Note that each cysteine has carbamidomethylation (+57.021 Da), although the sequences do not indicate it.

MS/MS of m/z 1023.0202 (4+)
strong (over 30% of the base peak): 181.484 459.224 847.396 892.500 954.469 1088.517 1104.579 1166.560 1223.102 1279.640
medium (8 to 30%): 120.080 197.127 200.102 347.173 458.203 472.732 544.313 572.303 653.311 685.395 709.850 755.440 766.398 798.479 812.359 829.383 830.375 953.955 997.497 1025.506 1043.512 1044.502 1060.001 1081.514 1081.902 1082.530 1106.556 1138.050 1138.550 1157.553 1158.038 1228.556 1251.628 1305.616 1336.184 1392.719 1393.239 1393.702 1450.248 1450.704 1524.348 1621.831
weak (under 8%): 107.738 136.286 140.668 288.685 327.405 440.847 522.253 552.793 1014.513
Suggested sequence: QAFQGDSIPVFDLLILGVGPDGHTCSLFPDHPLLQER
Confidence in the match: almost certain
Modified residues: only the fixed ones; Formula: C185H282N48O55S; Explained intensity: 71%; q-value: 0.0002; From protein: 6-phosphogluconolactonase (PGLS, O95336); Location: 132-168; Organism: Homo sapiens; Precursor neutral mass: 4088.052 Da
Fragment assignments: Imm-F = 120.08; int(PV) = 197.13; b2 = 200.10; b3 = 347.17; b4-NH3 = 458.20; int(PVFD) = 459.22; y9++ = 552.79; int(PVFDL) = 572.30; int(PVFDLL) = 685.40; y6 = 755.44; b8-H2O = 829.38; b8-NH3 = 830.38; b8 = 847.40; y7 = 892.50; y16++ = 953.96; b10-H2O = 1025.51; b10 = 1043.51; y18++ = 1060.00; y19++ = 1088.52; y9 = 1104.58; y20++ = 1138.05; y20++ isotope = 1138.55; y21-H2O++ = 1157.55; y21-NH3++ = 1158.04; y21++ = 1166.56; y22++ = 1223.10; y10 = 1251.63; y23++ = 1279.64; b12 = 1305.62; y24++ = 1336.18; y25++ = 1392.72; y26++ = 1450.25; y29++ = 1621.83

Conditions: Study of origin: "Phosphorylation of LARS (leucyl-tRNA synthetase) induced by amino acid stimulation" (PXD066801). The sample analysed here came from Homo sapiens. Recorded for this sample: strain: HEK293T; material: cells; genotype: overexpression of FLAG-tagged LARS; extract: anti-FLAG affinity purification, in-gel digest of LARS band. Proteins were digested with trypsin. Instrument = Orbitrap Eclipse.